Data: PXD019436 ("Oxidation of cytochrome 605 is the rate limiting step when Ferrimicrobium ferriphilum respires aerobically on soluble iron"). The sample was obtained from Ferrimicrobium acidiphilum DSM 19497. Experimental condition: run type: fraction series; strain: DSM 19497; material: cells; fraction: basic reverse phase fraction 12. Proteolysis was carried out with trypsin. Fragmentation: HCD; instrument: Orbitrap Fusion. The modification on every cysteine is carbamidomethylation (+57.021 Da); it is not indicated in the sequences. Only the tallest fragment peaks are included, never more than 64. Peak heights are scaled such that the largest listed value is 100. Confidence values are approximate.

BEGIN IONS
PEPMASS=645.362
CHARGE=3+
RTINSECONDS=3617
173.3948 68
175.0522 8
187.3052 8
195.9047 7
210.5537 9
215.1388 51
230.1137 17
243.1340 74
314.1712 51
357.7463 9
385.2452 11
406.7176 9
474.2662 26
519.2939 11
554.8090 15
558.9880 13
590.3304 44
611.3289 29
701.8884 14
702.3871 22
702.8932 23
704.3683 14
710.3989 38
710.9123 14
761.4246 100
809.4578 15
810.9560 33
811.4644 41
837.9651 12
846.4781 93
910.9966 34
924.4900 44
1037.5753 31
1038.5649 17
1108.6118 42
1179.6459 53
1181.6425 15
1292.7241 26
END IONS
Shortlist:
1. IEAVTQLAALDVVHGLER [99%]
Modifications: none
Molecular formula: C85H144N24O27
Backbone bonds with an ion: 13 of 17
Taxon: Ferrimicrobium acidiphilum
Order not fixed by the main ion series: T5-Q6, G15-R18
Explained peaks:
| m/z | ion |
|---|---|
| 761.4246 | y14++ |
| 846.4781 | y16++ |
| 243.1340 | b2 |
| 1179.6459 | y11 |
| 314.1712 | b3 |
| 215.1388 | a2 |
| 590.3304 | y11++ |
| 924.4900 | y8 |
| 1108.6118 | y10 |
| 811.4644 | y15++ M+1 |
| 710.3989 | y6 |
| 910.9966 | y17++ |
| 810.9560 | y15++ |
| 1037.5753 | y9 |
| 611.3289 | y5 |
| 1292.7241 | y12 |
| 474.2662 | y4 |
| 702.8932 | y13-NH3++ M+1 |
| 702.3871 | y13-NH3++ |
| 230.1137 | int TQ |
| 809.4578 | y7 |
| 554.8090 | y10++ |
| 701.8884 | y13-H2O++ |
| 837.9651 | y16-NH3++ |
| 519.2939 | y9++ |